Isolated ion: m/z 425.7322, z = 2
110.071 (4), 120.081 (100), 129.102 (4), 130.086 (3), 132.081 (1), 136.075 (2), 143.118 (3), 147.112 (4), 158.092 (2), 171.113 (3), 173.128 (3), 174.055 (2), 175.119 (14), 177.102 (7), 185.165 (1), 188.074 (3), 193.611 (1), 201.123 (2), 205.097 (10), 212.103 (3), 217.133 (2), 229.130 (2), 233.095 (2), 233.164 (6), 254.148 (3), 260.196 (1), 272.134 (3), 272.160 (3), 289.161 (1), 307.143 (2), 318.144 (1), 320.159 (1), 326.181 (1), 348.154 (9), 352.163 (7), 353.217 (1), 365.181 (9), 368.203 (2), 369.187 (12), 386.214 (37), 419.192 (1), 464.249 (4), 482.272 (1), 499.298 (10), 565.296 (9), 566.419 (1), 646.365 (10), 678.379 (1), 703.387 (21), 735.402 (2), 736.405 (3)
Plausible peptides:
#1 FGFIPNR (confidence 99%)
Precursor error: +0.1 ppm | Bond coverage: 6 of 6 | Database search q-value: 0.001 | Neutral mass: 849.450 Da
Peak annotations: y(1)+ at 175.119 | y(2)+ at 289.161 | y(3)+ at 386.214 | y(4)+ at 499.298 | y(5)+ at 646.365 | y(6)+ at 703.387 | b(2)+ at 205.097 | b(3)+ at 352.163 | y(1)-NH3+ at 158.092 | y(2)-NH3+ at 272.134 | y(3)-H2O+ at 368.203 | y(3)-NH3+ at 369.187 | y(4)-NH3+ at 482.272 | a(2)+ at 177.102 | int. PN at 212.103 | F immonium at 120.081

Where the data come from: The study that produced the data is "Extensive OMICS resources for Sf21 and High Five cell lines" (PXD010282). The study's record names Spodoptera frugiperda and Trichoplusia ni. The proteins underwent trypsin digestion. Processing: isotope clusters collapsed and converted to charge 1; other peaks left as measured.